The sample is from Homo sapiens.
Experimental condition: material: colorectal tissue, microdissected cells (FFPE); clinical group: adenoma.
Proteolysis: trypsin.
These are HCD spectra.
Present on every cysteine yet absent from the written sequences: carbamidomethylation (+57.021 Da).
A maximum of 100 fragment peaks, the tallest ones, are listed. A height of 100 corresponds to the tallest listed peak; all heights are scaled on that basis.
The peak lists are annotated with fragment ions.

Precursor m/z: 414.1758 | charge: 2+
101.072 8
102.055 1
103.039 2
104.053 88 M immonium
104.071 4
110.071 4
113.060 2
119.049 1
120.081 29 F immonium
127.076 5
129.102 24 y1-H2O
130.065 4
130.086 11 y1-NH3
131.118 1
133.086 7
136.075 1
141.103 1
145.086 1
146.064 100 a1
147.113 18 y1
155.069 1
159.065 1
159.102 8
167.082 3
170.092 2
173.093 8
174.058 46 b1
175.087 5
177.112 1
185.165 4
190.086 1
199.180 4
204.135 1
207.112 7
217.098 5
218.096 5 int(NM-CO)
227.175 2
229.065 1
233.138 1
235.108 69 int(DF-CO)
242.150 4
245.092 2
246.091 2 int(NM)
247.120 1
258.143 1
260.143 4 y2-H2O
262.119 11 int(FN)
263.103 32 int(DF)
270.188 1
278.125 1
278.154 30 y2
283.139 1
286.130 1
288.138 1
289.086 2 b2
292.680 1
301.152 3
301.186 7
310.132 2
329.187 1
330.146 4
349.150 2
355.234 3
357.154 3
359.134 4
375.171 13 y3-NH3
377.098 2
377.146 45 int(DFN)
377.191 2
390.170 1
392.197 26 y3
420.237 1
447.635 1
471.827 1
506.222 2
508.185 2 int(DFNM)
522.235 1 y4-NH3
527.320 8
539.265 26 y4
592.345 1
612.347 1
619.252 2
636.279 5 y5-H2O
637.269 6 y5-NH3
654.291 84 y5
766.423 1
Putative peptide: (+42.01)-MDFNMK
How sure: 0.99
Mods: acetylation on the N-terminus | Chemical formula: C35H54N8O11S2 | Monoisotopic mass: 826.3353 Da | Precursor error: +2.1 ppm | Matched intensity: 80% | Bond coverage: 5 of 5 | Protein: Endophilin-B2 (SH3GLB2, Q9NR46) | Organism: Homo sapiens | Residues whose order the peaks leave open: none